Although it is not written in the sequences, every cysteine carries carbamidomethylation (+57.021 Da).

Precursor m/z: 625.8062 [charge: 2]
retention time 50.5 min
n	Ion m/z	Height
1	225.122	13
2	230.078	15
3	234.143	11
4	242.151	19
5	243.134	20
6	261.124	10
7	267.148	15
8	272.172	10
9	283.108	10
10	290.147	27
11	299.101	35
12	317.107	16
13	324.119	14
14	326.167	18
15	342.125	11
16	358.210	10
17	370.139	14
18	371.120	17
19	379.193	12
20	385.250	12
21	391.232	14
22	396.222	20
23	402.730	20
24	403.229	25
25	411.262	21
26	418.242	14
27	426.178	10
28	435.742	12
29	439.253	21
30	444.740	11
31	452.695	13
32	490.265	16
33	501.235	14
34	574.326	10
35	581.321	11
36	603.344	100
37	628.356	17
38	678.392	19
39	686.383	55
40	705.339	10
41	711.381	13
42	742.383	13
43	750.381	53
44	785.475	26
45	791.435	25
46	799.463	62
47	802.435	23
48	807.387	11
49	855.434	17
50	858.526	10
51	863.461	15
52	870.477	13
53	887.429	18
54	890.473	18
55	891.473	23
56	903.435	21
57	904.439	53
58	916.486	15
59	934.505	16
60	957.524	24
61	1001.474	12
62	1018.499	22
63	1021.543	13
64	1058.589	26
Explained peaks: [(290.15, "y2 +DR"), (403.23, "y3 +L"), (603.34, "y5 +SI"), (750.38, "y6 +M(ox)"), (863.46, "y7 +L"), (934.51, "y8 +A"), (1021.54, "y9 +S"), (230.08, "b2 +DN"), (317.11, "b3 +S"), (501.24, "b5 +AL"), (686.38, "y6-CH4SO"), (799.46, "y7-CH4SO"), (916.49, "y8-H2O"), (299.10, "b3-H2O"), (370.14, "b4-H2O"), (371.12, "b4-NH3")]
First choice: DNSALM(ox)SILDR
Est. probability: 0.99
PTMs: oxidation on M6
Formula: C50H87N15O20S
Monoisotopic mass: 1249.5973 Da
Cleavages seen: 7 of 10
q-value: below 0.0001
Source protein: Vacuolar-sorting protein BRO1 (BRO1, F4HXZ1)
Protein's organism: Arabidopsis thaliana

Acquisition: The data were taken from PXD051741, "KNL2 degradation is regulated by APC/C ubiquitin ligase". organism=Arabidopsis thaliana. The proteins underwent trypsin digestion. Recorded on maXis.